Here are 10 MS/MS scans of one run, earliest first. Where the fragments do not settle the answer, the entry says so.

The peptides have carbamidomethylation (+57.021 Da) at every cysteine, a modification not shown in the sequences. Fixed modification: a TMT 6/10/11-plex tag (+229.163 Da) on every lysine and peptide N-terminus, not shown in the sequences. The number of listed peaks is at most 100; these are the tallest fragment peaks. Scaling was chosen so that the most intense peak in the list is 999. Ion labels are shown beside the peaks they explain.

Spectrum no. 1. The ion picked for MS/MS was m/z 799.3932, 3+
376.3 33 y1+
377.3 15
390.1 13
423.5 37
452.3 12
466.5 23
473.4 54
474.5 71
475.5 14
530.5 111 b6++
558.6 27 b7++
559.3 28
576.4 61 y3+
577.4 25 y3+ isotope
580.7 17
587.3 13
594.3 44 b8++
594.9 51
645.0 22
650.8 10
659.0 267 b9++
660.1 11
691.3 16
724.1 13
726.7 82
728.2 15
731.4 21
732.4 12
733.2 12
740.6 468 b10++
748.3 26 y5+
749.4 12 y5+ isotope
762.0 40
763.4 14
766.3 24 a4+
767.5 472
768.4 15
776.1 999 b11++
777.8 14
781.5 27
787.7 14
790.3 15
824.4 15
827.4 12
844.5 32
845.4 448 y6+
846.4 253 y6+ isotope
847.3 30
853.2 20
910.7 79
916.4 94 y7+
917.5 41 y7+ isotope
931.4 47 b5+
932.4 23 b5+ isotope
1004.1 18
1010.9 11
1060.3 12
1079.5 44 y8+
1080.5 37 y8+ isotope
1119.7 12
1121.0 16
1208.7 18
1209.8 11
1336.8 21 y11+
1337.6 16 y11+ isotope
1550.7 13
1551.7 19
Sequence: CPCFHQGAEYAPGDTVK isolated at M+1
Estimated probability: 0.98
Intensity explained: 68%; Backbone bonds with an ion: 10 of 16; Observed mass: 2395.158 Da (M+1 peak); Order not fixed by the main ion series: C1-H5, G13-D14, T15-V16

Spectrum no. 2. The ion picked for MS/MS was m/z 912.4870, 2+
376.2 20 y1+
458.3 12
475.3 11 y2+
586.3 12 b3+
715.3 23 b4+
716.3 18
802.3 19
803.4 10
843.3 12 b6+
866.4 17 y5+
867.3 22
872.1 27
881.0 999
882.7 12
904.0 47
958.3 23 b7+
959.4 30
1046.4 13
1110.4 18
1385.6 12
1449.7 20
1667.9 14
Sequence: DIQEGADMLM[Oxidation]VK
Estimated probability: 0.45
Lower-ranked matches: DIQEGADM[Oxidation]LMVK - 0.40
Same sequence; the site is what is uncertain.
Observed mass: 1822.959 Da

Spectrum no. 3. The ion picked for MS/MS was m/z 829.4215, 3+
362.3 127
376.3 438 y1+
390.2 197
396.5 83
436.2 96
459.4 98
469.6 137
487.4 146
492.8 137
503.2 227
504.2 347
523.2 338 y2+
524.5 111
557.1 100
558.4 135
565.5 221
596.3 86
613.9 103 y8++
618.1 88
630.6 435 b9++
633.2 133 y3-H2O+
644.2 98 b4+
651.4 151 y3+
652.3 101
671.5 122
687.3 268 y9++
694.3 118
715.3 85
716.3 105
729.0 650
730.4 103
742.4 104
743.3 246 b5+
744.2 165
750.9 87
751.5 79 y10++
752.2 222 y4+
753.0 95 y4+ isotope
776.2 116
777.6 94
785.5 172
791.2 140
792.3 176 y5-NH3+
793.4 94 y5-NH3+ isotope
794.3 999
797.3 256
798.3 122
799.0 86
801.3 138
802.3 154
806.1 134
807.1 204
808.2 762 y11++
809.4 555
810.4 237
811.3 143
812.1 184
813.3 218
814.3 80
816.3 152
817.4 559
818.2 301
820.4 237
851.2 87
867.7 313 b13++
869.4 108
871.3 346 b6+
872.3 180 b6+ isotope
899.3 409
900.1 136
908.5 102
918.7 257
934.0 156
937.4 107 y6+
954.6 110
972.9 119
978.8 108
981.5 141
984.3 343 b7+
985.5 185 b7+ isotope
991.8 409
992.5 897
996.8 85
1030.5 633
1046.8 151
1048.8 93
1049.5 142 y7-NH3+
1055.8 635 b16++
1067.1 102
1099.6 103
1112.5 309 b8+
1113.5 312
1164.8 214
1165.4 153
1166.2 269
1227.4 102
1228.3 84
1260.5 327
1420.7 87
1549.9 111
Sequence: ELDGVQLQFCEQGTQM[Oxidation]K isolated at M+1
Estimated probability: 0.90
Lower-ranked matches: ELDGVQLQ[Deamidated]FCEQGTQM[Oxidation]K - 0.05
The extra dalton could be deamidation or an isotope peak.
Intensity explained: 29%; Backbone bonds with an ion: 11 of 16; Observed mass: 2485.243 Da (M+1 peak); Order not fixed by the main ion series: E1-G4, C10-E11, Q12-G13

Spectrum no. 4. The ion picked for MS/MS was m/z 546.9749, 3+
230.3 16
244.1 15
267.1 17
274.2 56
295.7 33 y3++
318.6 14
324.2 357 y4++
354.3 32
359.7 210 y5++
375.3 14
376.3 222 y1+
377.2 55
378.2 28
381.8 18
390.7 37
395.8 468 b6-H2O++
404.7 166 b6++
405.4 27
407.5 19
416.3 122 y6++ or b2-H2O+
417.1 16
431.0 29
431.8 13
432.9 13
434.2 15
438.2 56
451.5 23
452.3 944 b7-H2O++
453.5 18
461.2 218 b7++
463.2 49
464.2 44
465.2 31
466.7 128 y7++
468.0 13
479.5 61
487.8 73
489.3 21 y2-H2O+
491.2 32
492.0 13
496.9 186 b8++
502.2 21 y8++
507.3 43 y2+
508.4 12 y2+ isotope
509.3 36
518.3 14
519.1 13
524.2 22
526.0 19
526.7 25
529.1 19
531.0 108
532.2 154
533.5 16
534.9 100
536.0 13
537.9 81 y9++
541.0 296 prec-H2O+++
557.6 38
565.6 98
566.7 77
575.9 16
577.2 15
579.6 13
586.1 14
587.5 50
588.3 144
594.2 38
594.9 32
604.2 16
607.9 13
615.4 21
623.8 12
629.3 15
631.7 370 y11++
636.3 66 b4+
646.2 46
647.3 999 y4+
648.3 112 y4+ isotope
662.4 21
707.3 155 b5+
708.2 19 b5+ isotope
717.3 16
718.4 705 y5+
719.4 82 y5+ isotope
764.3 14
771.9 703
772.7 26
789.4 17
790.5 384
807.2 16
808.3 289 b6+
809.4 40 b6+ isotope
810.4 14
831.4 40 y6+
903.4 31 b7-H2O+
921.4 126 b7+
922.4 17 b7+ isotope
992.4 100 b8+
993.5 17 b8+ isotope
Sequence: FGMAATLAGT[Dehydrated]MK
Estimated probability: 0.90
Precursor mass error: -0.6 ppm; Intensity explained: 67%; Backbone bonds with an ion: 10 of 11; Observed mass: 1637.903 Da; Order not fixed by the main ion series: G2-M3

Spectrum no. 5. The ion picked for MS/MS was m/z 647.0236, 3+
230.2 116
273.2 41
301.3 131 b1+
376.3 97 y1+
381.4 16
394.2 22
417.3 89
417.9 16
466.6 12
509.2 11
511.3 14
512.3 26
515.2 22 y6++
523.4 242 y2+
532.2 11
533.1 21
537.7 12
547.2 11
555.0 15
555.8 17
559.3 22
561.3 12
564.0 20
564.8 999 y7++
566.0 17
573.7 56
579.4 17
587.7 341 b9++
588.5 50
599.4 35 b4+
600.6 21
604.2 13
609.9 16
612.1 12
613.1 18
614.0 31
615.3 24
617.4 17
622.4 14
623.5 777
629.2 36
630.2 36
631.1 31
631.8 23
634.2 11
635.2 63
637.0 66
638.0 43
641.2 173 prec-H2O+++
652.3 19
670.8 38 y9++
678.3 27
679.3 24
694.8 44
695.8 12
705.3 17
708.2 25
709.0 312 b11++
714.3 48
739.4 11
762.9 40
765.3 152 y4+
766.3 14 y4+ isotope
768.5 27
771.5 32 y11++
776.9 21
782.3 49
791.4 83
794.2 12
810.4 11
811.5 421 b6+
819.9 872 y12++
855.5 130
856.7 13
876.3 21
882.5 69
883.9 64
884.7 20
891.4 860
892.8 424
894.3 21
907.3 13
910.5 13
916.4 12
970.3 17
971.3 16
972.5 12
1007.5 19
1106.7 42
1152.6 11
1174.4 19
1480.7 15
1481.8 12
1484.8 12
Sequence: APNSPDVLEIEFK, carrying a sodium ion in place of a proton (+21.982 Da) at an undetermined site
Estimated probability: 0.90
Observed mass: 1938.049 Da

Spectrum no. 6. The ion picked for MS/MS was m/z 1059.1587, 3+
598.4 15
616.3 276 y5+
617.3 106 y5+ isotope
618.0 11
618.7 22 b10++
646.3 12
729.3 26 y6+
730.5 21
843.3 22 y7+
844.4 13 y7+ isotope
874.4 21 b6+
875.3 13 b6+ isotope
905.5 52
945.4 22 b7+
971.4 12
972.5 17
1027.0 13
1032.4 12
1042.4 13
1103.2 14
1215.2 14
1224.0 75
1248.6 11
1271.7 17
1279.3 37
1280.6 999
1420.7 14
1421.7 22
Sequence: GMEVDIASGM[Oxidation]AIEQMCYAQNIPTQDR isolated at M+2
Estimated probability: 0.75
Lower-ranked matches: GMEVDIASGMAIEQM[Oxidation]CYAQNIPTQDR isolated at M+2 - 0.10
Same sequence; the site is what is uncertain.
Observed mass: 3174.454 Da (M+2 peak)

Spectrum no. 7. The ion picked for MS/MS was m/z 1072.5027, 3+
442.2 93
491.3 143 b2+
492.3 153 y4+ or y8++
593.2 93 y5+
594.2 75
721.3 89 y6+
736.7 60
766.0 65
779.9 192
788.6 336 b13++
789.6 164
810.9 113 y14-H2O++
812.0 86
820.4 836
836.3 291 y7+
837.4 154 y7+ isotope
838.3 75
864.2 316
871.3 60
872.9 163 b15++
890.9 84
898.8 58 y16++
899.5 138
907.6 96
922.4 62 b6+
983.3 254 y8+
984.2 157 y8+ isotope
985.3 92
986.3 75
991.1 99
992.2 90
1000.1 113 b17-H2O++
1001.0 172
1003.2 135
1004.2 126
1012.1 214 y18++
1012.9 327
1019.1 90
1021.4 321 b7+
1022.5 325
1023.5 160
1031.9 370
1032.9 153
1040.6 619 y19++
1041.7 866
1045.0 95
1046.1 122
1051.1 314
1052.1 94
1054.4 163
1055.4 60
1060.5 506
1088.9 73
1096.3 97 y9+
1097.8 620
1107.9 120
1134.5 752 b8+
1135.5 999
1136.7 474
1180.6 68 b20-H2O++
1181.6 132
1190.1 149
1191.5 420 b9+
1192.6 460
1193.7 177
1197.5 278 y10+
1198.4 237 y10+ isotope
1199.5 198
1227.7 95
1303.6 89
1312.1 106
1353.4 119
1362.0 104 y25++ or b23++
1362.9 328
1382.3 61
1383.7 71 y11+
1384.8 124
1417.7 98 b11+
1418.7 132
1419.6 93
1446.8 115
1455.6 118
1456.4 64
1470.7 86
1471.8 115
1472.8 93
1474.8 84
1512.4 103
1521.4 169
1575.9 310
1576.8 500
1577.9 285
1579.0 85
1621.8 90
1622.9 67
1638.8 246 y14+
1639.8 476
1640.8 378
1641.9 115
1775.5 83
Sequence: NFPSSCVLGPEGTPASWTLM[Oxidation]DQTGEMR isolated at M+2
Estimated probability: 0.95
Intensity explained: 28%; Backbone bonds with an ion: 15 of 26; Observed mass: 3214.486 Da (M+2 peak); Order not fixed by the main ion series: N1-F2, P3-C6, P10-E11, G12-T13, P14-A15, T23-R27

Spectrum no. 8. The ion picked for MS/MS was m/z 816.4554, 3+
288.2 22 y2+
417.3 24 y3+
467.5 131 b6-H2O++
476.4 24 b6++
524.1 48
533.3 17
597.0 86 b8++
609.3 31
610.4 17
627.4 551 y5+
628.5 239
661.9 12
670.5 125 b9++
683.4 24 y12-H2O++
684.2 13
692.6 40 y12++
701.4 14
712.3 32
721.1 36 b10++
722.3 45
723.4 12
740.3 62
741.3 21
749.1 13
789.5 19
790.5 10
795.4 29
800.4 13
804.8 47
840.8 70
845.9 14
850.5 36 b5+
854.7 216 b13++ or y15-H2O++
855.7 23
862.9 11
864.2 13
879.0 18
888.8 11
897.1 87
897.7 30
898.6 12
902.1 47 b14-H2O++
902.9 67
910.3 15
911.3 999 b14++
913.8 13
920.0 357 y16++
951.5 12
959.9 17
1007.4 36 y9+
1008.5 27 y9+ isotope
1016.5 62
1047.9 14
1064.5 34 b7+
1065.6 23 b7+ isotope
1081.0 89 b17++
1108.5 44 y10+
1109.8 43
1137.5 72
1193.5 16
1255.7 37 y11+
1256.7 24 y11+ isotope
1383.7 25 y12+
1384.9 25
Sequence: HEIIQTLQM[Oxidation]TD[Dehydrated]GLIPLEIR
Estimated probability: 0.45
Lower-ranked matches: HEIIQTLQM[Oxidation]T[Dehydrated]DGLIPLEIR - 0.45
Same sequence; the site is what is uncertain.
Observed mass: 2446.344 Da

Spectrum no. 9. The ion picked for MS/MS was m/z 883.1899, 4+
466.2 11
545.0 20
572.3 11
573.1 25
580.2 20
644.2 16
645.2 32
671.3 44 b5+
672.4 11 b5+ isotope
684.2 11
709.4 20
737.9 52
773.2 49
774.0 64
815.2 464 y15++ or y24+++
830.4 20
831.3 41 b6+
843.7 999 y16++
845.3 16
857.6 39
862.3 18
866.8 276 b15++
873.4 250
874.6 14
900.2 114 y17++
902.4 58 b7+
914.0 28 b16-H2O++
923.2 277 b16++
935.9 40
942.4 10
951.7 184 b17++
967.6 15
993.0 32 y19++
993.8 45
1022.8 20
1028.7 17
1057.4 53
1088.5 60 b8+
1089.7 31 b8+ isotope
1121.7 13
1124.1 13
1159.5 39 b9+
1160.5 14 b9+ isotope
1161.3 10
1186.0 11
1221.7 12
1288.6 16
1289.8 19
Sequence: GATLVCAWAEEGADALGPDGQLLHSD[Dehydrated]AFPPPR
Estimated probability: 0.30
Lower-ranked matches: GATLVCAWAEEGADALGPD[Dehydrated]GQLLHSDAFPPPR - 0.30; GATLVCAWAEEGADALGPDGQLLHS[Dehydrated]DAFPPPR - 0.25
Same sequence; the site is what is uncertain.
Observed mass: 3528.730 Da

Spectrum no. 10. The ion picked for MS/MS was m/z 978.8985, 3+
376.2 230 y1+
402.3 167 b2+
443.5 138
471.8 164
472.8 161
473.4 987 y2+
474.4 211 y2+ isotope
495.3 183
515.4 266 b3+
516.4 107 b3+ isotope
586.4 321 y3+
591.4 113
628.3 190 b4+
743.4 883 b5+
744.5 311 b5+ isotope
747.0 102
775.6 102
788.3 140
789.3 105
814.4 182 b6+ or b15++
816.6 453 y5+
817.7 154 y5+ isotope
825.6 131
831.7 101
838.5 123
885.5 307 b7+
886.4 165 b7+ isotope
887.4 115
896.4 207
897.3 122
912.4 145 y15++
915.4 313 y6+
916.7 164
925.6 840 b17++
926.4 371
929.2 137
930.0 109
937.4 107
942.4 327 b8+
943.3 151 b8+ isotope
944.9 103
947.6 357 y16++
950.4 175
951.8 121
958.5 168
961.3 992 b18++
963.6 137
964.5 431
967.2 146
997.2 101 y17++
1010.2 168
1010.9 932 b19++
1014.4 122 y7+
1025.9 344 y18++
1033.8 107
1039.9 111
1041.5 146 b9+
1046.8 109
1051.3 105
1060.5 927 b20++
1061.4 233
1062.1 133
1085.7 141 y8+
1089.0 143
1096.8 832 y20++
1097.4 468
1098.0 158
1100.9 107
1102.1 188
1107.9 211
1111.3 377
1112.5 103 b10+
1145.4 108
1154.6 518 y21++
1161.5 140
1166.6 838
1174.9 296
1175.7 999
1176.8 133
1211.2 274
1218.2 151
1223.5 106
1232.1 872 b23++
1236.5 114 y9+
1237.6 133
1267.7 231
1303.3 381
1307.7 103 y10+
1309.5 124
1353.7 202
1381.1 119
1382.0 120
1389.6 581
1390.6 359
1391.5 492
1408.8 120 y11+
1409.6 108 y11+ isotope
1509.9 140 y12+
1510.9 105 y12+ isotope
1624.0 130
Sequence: TALLDAAGVASLLTTAEAVVTEIPK, carrying a sodium ion in place of a proton (+21.982 Da) at an undetermined site
Estimated probability: 0.90
Observed mass: 2933.674 Da

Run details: The sample was sourced from Mus musculus. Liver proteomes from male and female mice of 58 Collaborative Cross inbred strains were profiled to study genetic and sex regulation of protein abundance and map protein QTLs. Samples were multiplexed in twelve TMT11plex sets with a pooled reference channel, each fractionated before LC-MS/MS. Proteolytic enzyme: trypsin. For these measurements the instrument was Orbitrap Fusion Lumos and fragmentation was done by CID. Low-resolution MS/MS; allow 0.5 m/z on fragment masses.